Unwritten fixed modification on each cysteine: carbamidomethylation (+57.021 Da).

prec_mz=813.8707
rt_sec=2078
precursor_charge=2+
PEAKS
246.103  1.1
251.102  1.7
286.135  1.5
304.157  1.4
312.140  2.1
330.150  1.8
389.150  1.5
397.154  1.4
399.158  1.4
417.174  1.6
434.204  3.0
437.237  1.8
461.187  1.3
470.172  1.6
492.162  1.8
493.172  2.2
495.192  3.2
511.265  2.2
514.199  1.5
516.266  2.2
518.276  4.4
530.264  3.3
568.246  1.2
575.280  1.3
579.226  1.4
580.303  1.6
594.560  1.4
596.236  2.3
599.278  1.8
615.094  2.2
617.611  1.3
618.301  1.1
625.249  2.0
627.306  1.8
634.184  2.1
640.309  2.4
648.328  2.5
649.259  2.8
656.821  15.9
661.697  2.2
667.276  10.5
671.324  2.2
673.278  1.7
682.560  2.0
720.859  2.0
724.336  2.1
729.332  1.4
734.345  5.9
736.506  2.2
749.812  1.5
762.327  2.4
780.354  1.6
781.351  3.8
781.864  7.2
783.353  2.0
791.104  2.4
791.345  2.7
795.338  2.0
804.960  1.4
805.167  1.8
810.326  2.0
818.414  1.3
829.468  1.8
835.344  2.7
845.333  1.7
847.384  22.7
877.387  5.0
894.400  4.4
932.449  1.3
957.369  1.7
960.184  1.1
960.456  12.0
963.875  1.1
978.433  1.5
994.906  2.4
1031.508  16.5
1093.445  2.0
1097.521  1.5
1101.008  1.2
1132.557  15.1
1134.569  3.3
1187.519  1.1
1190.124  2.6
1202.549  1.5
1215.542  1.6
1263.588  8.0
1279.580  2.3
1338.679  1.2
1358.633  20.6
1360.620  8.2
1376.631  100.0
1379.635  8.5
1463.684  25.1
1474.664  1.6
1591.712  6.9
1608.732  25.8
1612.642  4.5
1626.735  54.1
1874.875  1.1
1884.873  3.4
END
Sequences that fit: {"YSPM[Oxidation]TAINTDNVER": 0.99}
Molecular formula: C67H107N19O26S
Monoisotopic mass: 1625.7355 Da
Share of listed intensity explained: 60%
Backbone bonds with an ion: 9 of 13
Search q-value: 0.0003
Precursor neutral mass: 1625.727 Da
Order not fixed by the main ion series: T9-V12, E13-R14
Identified fragments: 251.10 [b2] | 304.16 [y2] | 330.15 [b3-H2O] | 495.19 [b4] | 516.27 [y9++] | 530.26 [int. PM[Oxidation]TAI] | 568.25 [a5] | 596.24 [b5] | 640.31 [y11++] | 649.26 [b6-H2O] | 667.28 [b6] | 780.35 [b7] | 847.38 [y7] | 877.39 [b8-NH3] | 894.40 [b8] | 960.46 [y8] | 978.43 [b9-NH3] | 1031.51 [y9] | 1093.45 [b10-NH3] | 1132.56 [y10] | 1279.58 [y11] | 1358.63 [y12-H2O] | 1376.63 [y12] | 1463.68 [y13] | 1626.74 [precursor]

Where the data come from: Digestion: trypsin. Run on timsTOF Pro.